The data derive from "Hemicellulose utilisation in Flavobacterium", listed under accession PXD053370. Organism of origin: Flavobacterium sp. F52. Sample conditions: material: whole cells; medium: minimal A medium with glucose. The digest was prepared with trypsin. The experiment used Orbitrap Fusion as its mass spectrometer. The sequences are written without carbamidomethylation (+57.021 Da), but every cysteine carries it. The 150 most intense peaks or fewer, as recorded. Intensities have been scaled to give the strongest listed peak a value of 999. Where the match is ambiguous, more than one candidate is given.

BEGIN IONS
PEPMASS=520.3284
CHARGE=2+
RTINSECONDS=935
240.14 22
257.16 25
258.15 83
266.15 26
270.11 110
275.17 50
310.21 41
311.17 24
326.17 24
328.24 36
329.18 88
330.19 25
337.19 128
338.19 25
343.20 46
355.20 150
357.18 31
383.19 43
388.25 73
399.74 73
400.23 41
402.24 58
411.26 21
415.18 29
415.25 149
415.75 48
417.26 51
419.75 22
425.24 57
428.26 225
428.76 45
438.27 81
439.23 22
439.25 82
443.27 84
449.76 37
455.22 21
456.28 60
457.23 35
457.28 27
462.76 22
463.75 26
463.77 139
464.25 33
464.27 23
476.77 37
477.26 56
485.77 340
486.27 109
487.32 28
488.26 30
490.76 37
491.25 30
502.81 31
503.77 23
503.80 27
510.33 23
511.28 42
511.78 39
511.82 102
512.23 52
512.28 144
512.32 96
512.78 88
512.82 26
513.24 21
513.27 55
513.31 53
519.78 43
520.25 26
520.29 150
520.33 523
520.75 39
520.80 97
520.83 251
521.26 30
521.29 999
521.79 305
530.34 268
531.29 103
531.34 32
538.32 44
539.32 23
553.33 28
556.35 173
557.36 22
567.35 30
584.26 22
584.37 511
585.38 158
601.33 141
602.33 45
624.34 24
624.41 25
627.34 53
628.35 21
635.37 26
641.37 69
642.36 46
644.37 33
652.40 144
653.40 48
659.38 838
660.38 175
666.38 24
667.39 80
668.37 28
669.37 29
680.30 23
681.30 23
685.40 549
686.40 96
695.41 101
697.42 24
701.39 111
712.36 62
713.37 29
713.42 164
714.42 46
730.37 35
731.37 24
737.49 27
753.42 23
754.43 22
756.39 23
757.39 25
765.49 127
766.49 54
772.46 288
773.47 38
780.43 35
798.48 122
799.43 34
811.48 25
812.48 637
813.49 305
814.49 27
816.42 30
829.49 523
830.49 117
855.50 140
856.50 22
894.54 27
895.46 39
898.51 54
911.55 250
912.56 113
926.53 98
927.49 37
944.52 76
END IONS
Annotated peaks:
275.17 → y2
388.25 → y3
487.32 → y4
584.37 → y5
713.42 → y6
812.48 → y7
911.55 → y8
456.28 → b4
553.33 → b5
652.40 → b6
765.49 → b7
257.16 → y2-H2O
258.15 → y2-NH3
567.35 → y5-NH3
695.41 → y6-H2O
310.21 → b3-NH3
438.27 → b4-H2O
439.25 → b4-NH3
635.37 → b6-NH3
624.41 → a6
737.49 → a7
511.82 → p-NH3++
520.33 → p++
425.24 → internal VVEP
457.28 → b4 isotope
512.32 → p-NH3++ isotope
512.82 → p-NH3++ 2nd isotope
520.83 → p++ isotope
585.38 → y5 isotope
653.40 → b6 isotope
714.42 → y6 isotope
766.49 → b7 isotope
813.49 → y7 isotope
814.49 → y7 2nd isotope
912.56 → y8 isotope
Call: KVVEPVLQK
Reliability: 99%
PTMs: none
Formula: C48H86N12O13
Precursor error: -1.4 ppm
Share of listed intensity explained: 31%
Cleavages seen: 7 of 8
From protein: Phosphoribosylformylglycinamidine synthase (purL, A0ABY0LTL3)
Location: 755-763